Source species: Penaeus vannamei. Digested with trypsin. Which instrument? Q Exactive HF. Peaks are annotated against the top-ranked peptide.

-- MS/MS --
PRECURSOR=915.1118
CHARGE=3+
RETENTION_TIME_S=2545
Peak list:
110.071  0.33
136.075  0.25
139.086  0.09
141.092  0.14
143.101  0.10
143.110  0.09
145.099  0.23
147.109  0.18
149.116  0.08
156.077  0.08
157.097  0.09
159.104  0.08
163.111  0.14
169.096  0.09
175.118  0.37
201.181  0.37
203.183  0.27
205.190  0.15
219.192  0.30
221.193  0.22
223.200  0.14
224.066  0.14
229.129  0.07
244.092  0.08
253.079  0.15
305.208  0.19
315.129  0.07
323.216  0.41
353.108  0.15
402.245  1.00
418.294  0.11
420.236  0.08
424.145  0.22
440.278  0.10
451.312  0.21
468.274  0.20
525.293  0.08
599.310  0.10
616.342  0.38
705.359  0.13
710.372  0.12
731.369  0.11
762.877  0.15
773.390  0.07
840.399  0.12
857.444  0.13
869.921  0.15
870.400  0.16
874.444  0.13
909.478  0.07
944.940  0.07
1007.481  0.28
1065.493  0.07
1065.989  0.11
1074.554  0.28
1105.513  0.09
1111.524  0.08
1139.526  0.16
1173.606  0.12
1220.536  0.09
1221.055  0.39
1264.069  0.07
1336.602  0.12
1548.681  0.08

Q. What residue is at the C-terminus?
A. Arginine [R].

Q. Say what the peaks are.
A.
175.118  y1 +R
402.245  y4 +GVA
616.342  y6 +VD
731.369  y7 +D
1007.481  y9 +FE
468.274  b1 +(+304.21)-Y
525.293  b2 +G
710.372  b4 +GQ
857.444  b5 +F
599.310  b8²⁺ +PSR
705.359  b10²⁺ +PD
229.129  y2-NH3
1105.513  b17-NH3²⁺
440.278  a1
136.075  imm Y

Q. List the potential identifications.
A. (+304.21)-YGGQFPSRPDNVNFEDVDGVAR
Reliability: 99%

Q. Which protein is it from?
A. Hemocyanin (A0A088MK65), residues 281 to 302 (not unique: other genes encoding it, 3).

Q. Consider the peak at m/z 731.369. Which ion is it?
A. The signal at m/z 731.369 corresponds to y7, namely the last 7 residues (DVDGVAR), charge 1+.